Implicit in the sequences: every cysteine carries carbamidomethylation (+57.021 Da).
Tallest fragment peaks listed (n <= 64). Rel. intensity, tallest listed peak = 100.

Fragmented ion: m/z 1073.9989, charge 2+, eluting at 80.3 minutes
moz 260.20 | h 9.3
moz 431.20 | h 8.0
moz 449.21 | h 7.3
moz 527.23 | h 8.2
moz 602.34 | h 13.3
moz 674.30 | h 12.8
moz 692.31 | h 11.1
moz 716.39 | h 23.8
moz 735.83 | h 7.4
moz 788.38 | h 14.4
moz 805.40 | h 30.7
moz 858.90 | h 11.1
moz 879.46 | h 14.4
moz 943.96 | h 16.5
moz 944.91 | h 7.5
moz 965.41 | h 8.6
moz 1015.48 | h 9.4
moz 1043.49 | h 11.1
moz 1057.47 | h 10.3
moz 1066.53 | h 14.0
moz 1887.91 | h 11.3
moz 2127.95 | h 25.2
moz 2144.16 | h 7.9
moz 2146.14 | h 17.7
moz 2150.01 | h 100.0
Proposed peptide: EMGLNFICDTSYNDQVLK
Reliability: 0.99
Modified residues: only the fixed ones
Molecular formula: C92H143N23O32S2
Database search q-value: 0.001
Source protein: Phage protein (A0A6M4B7D8)
Residues: 150-167
Precursor neutral mass: 2145.983 Da
Stretches of unproven order: E1-M2, G3-L4, N5-F6, D9-S11, D14-V16, L17-K18
Fragment ions:
260.20 y2
602.34 y5
716.39 y6
879.46 y7
858.90 y14(2+)
943.96 y16(2+)
431.20 b4
692.31 b6
805.40 b7
965.41 b8
527.23 b5-H2O
674.30 b6-H2O

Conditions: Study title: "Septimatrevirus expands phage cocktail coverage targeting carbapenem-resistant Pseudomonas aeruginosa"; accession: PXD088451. Protease used: trypsin. Mass spectrometer used: timsTOF HT.